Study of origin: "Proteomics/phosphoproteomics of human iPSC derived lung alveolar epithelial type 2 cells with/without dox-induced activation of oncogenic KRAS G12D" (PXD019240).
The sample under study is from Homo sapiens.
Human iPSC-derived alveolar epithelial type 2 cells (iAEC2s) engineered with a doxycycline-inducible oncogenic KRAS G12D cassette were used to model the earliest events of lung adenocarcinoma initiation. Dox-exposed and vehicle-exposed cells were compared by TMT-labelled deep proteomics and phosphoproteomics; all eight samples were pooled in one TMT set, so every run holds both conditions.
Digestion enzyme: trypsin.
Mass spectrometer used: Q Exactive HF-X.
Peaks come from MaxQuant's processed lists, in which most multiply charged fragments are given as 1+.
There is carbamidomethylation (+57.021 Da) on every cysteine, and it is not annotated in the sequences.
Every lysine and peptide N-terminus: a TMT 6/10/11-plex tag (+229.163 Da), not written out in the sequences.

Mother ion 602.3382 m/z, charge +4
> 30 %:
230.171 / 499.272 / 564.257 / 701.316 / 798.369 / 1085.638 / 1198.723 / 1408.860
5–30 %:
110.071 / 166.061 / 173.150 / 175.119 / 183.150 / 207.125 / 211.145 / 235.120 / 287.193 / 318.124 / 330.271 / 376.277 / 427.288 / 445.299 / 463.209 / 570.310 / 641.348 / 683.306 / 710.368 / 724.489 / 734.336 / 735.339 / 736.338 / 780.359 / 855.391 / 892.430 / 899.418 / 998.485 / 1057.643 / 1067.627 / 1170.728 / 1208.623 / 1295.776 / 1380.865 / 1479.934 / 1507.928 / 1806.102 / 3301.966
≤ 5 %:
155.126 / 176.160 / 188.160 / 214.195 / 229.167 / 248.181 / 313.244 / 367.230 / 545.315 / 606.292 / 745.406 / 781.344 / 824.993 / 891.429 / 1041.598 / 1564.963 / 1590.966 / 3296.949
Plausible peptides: {"GPDAASKLPLVTPHTQCR": "99%"}
Chemical formula: C99[13C]8H178N28[15N]2O30S; Theoretical neutral mass: 2405.3255 Da; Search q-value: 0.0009; Precursor neutral mass: 2405.324 Da
Ion assignments: 110.07 = immonium H; 175.12 = y1; 183.15 = int. LP-CO; 207.13 = int. PH-CO; 211.15 = int. LP; 230.17 = whole tag; 235.12 = int. PH; 287.19 = b1; 318.12 = y2-NH3; 427.29 = int. SK-H2O; 445.30 = int. SK; 463.21 = y3; 499.27 = b3; 564.26 = y4; 570.31 = b4; 641.35 = b5; 683.31 = y5-H2O; 701.32 = y5; 710.37 = b6-H2O; 780.36 = y6-H2O; 781.34 = y6-NH3; 798.37 = y6; 899.42 = y7; 998.49 = y8; 1057.64 = a7; 1067.63 = b7-H2O; 1085.64 = b7; 1170.73 = a8; 1198.72 = b8; 1208.62 = y10; 1295.78 = b9; 1380.87 = a10; 1408.86 = b10; 1479.93 = a11; 1507.93 = b11; 1590.97 = b12-H2O